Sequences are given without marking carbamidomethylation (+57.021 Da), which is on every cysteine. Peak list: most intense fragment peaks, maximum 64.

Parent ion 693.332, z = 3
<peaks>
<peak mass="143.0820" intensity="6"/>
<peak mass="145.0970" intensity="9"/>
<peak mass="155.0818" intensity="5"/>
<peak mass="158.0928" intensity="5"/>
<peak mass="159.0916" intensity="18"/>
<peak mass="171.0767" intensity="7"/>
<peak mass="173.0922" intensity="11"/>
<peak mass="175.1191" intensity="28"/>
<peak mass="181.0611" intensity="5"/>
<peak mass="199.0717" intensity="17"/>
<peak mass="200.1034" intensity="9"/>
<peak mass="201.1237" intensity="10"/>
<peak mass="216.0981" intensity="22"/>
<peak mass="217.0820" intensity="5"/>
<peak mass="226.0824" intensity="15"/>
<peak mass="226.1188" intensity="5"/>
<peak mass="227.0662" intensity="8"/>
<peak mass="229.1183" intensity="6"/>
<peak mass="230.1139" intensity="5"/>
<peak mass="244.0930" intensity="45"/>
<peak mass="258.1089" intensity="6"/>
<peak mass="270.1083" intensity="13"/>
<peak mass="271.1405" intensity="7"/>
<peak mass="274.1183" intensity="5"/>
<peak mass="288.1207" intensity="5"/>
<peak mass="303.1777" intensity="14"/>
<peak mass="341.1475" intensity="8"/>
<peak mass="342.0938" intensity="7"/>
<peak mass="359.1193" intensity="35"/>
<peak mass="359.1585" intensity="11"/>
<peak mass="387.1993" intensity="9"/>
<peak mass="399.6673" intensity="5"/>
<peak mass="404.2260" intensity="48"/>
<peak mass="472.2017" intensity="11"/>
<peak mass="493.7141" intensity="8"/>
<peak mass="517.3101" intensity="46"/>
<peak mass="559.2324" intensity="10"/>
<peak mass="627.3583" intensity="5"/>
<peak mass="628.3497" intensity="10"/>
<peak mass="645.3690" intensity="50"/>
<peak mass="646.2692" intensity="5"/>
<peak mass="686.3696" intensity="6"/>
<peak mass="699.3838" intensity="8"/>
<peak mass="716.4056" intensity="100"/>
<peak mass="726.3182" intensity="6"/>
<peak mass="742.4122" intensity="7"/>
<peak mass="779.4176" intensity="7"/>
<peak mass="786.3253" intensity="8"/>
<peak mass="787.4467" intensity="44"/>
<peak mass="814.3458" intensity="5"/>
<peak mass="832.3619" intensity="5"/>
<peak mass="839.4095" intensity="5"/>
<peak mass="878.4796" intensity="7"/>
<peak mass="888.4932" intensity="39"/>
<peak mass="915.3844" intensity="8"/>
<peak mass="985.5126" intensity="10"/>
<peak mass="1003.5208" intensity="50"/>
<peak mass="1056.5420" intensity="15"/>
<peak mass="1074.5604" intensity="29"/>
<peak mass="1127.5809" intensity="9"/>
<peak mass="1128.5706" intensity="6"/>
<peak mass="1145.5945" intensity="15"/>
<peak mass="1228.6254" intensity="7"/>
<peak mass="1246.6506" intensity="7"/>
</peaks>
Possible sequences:
1. NEDLSSWTAADTAAQITQR (99%)
PTMs: none
Measured neutral mass: 2076.974 Da
Residues the ladder does not order: N1-E2
Peak identities: y1 = 175.1191, y2 = 303.1777, y3 = 404.2260, y4 = 517.3101, y5 = 645.3690, y6 = 716.4056, y7 = 787.4467, y8 = 888.4932, y9 = 1003.5208, y10 = 1074.5604, y11 = 1145.5945, y12 = 1246.6506, b2 = 244.0930, b3 = 359.1193, b4 = 472.2017, b5 = 559.2324, b6 = 646.2692, y1-17 = 158.0928, y3-17 = 387.1993, y5-18 = 627.3583, y5-17 = 628.3497, y6-17 = 699.3838, y9-18 = 985.5126, y10-18 = 1056.5420, y11-18 = 1127.5809, y11-17 = 1128.5706, y12-18 = 1228.6254, b2-18 = 226.0824, b2-17 = 227.0662, b3-17 = 342.0938, b7-18 = 814.3458, b8-18 = 915.3844, a2 = 216.0981, int AA = 143.0820, int TA-28 = 145.0970, int TA-18 = 155.0818, int TA = 173.0922, int DT-18 = 199.0717, int AQ = 200.1034, int LS = 201.1237, int DT = 217.0820, int DL = 229.1183, int TQ = 230.1139, int AAD = 258.1089, int ADT-18 = 270.1083, int AAQ = 271.1405, int SW = 274.1183, int ADT = 288.1207, int TAAD = 359.1585, Imm-W = 159.0916

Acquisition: Organism(s): Homo sapiens. Sample details: material: colon mucosa biopsy (sigmoid); clinical group: ulcerative colitis (non-inflamed tissue); method: nanoLC C18, Q Exactive Plus, positive DDA, label-free. Fragmentation used: HCD.